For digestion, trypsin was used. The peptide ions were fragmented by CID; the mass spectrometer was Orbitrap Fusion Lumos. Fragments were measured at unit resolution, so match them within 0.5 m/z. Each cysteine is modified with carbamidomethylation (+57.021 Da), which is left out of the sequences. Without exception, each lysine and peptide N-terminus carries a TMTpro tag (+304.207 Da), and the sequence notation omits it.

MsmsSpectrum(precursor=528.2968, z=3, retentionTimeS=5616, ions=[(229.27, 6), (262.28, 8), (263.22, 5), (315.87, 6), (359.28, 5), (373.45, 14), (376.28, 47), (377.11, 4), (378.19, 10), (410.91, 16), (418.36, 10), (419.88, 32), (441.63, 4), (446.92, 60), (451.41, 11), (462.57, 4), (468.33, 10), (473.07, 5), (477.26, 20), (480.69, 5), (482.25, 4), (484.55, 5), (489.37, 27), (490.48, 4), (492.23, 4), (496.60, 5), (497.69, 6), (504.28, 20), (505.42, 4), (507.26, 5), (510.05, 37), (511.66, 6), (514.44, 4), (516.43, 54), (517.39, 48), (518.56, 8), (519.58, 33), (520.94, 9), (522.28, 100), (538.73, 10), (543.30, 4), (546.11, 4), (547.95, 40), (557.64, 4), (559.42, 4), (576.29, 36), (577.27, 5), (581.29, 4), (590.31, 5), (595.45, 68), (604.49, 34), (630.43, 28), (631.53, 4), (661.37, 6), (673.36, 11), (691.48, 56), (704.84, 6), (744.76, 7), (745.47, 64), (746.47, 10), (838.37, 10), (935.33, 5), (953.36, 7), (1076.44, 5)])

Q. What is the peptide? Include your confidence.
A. IVIDFDSINSR [99%]

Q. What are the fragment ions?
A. 522.28 = p-H2O+++ | 595.45 = b8-H2O++ | 745.47 = b4 | 446.92 = b5++ | 691.48 = y6 | 376.28 = y3 | 547.95 = b7++ | 576.29 = y5 | 604.49 = b8++ | 419.88 = y7++ | 630.43 = b3 | 489.37 = y4 or a2 | 504.28 = b6++ | 477.26 = y8++ | 410.91 = y7-H2O++ | 373.45 = b4++ | 673.36 = y6-H2O | 468.33 = y8-H2O++ | 746.47 = b4 13C | 838.37 = y7 | 418.36 = b1 | 538.73 = b7-H2O++ | 262.28 = y2 | 953.36 = y8 | 661.37 = b9++ | 359.28 = y3-NH3 | 577.27 = y5 13C | 631.53 = b3 13C | 377.11 = y3 13C

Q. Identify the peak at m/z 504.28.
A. For m/z 504.28, the assignment is b6++: the first 6 residues (IVIDFD), charge 2+.

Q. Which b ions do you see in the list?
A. b1, b3, b4, b5, b6, b7, b8 and b9.